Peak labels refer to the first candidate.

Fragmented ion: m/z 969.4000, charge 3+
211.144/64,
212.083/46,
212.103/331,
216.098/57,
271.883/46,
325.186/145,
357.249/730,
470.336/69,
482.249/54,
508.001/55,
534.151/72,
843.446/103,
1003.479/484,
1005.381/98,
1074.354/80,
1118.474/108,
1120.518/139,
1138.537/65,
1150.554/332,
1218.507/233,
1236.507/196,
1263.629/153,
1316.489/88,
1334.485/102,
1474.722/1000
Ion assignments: no ion series assigned
Proposed sequence: no reliable match

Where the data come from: This one is from Homo sapiens. Protein digestion was performed with trypsin. The spectra were recorded on Q Exactive HF-X. Processing: isotope clusters collapsed and converted to charge 1; other peaks left as measured.